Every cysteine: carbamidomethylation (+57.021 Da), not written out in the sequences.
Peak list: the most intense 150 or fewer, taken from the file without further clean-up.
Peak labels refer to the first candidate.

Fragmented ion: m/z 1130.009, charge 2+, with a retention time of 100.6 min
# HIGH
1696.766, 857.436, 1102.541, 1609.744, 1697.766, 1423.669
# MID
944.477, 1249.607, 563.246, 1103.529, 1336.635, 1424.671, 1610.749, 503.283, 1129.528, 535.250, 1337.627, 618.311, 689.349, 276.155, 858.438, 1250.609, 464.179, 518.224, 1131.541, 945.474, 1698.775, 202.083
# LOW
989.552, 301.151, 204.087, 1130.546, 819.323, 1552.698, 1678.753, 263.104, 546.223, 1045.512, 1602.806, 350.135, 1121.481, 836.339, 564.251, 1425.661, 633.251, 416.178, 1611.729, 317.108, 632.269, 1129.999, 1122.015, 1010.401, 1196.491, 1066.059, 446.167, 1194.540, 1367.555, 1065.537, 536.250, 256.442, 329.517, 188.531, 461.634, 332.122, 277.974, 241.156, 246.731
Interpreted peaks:
276.155 y2
503.283 y4
618.311 y5
689.349 y6
857.436 y8
944.477 y9
1045.512 y10
1102.541 y11
1249.607 y12
1336.635 y13
1423.669 y14
1552.698 y15
1609.744 y16
1696.766 y17
263.104 b2
350.135 b3
464.179 b4
563.246 b5
836.339 b8
1010.401 b10
1678.753 y17-H2O
332.122 b3-H2O
446.167 b4-H2O
546.223 b5-NH3
632.269 b6-H2O
633.251 b6-NH3
819.323 b8-NH3
1196.491 b12-H2O
535.250 a5
1121.481 prec-NH3++
1129.999 prec++
202.083 internal-SN
301.151 internal-SNV
317.108 internal-DSN
416.178 internal-DSNV
536.250 a5 M+1
564.251 b5 M+1
858.438 y8 M+1
945.474 y9 M+1
1250.609 y12 M+1
1337.627 y13 M+1
1424.671 y14 M+1
1610.749 y16 M+1
1697.766 y17 M+1
1698.775 y17 M+2
ID: FDSNVSGQ[Deamidated]SSFGTSPAADNIEK
ID confidence: 98%
Molecular formula: C95H143N25O39 | Cleavages seen: 17 of 21 | Protein: OCIA domain-containing protein 1 (Ociad1, Q9CRD0) | Location: 134-155 | Precursor neutral mass: 2258.003 Da | Order not fixed by the main ion series: F1-D2, P15-A16, N19-I20, E21-K22

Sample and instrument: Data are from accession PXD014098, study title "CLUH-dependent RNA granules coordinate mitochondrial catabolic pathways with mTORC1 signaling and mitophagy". Material from Mus musculus was analysed. Conditions of this sample: material: primary hepatocytes; genotype: liver-specific Cluh knockout. Digestion protease: trypsin. For these measurements the instrument was Q Exactive and fragmentation was done by HCD.